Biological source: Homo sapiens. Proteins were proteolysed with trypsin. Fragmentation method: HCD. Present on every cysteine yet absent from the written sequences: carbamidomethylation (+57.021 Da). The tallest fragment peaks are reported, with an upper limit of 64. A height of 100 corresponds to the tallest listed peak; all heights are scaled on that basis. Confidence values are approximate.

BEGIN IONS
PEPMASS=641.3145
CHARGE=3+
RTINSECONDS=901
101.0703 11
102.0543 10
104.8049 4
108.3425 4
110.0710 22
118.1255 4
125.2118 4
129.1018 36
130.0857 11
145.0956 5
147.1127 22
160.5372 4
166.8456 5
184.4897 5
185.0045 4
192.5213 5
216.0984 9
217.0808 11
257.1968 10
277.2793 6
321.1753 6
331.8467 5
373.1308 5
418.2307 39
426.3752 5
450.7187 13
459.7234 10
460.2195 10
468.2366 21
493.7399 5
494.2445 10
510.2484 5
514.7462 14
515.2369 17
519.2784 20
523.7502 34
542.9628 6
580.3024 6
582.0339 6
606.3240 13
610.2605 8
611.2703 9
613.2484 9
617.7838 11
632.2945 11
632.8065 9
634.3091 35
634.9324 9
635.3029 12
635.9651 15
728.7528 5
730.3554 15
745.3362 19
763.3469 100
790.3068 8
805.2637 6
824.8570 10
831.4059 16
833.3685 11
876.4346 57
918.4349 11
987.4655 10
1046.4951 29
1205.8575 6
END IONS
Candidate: KKPCSETSQIEDTPSSK
Probability: 90%
Modifications: only the fixed ones
Formula: C78H132N22O32S
Monoisotopic mass: 1920.9099 Da
Explained intensity: 69%
Bond coverage: 11 of 16
Organism: Homo sapiens
Measured neutral mass: 1920.922 Da
Order not fixed by the main ion series: P3-E6
Labelled peaks:
mz,ion
147.1127,y(1)
321.1753,y(3)
418.2307,y(4)
519.2784,y(5)
634.3091,y(6)
763.3469,y(7)
876.4346,y(8)
833.3685,y(15) 2+
257.1968,b(2)
129.1018,b(2) 2+
730.3554,b(6)
831.4059,b(7)
918.4349,b(8)
459.7234,b(8) 2+
1046.4951,b(9)
523.7502,b(9) 2+
130.0857,y(1)-NH3
745.3362,y(7)-H2O
987.4655,y(9)-NH3
493.7399,y(9)-H2O 2+
824.8570,y(15)-NH3 2+
450.7187,b(8)-H2O 2+
514.7462,b(9)-H2O 2+
515.2369,b(9)-NH3 2+
635.3029,precursor-H2O 3+
216.0984,internal SQ
217.0808,internal SE
101.0703,immonium Q
102.0543,immonium E